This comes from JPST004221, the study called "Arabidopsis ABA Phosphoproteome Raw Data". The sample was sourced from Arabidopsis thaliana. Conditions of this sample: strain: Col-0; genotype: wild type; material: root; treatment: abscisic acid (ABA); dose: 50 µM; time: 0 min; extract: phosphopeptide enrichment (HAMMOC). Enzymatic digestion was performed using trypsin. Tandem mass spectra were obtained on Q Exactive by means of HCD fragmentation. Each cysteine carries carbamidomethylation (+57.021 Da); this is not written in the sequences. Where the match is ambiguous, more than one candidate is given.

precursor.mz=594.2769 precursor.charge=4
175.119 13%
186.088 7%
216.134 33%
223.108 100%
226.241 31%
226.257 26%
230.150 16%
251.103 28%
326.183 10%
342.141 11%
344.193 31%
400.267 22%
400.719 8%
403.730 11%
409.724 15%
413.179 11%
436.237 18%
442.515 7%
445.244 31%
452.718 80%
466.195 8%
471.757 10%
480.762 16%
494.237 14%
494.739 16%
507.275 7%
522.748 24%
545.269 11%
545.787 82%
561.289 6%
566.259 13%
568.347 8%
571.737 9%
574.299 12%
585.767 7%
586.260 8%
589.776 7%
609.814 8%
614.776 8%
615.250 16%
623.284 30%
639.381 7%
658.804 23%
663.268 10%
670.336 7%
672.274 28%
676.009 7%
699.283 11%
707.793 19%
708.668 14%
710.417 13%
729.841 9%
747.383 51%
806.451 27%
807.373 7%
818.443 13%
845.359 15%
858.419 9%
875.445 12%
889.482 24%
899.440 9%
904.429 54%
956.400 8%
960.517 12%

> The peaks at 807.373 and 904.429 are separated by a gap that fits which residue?
Gap of 97.056 observed, consistent with residue mass 97.053 for proline (P).

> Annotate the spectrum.
y1 +R at 175.12 | y3 +PK at 400.27 | y6 +PET[+79.9663] at 807.37 | y7 +P at 904.43 | y7++ at 452.72 | y9++ +GT[+79.9663] at 571.74 | y10++ +S at 615.25 | y11++ +N at 672.27 | y12++ +A at 707.79 | y19+++ at 708.67 | b2 +SY at 251.10 | b7 at 818.44 | b7++ at 409.72 | b8 +A at 889.48 | b8++ at 445.24 | b9 +A at 960.52 | b9++ at 480.76 | y7-H3PO4 at 806.45 | y7-H3PO4++ at 403.73 | y8-H3PO4++ at 494.24 | y9-H3PO4++ at 522.75 | y10-H3PO4++ at 566.26 | y11-H3PO4++ at 623.28 | y11-H2O++ at 663.27 | y12-H3PO4++ at 658.80 | y12-NH3++ at 699.28 | y14-H3PO4++ at 729.84 | b7-H2O++ at 400.72 | b8-H2O++ at 436.24 | b9-H2O++ at 471.76 | b10-H2O++ at 507.28 | a2 at 223.11 | parent-H2O++++ at 589.78 | internal AN at 186.09 | internal TK at 230.15 | y8-H3PO4++ isotope at 494.74

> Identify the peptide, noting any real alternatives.
SYTKPLQAAANSGT[+79.9663]PPET[+79.9663]PKR
Estimated probability: 99%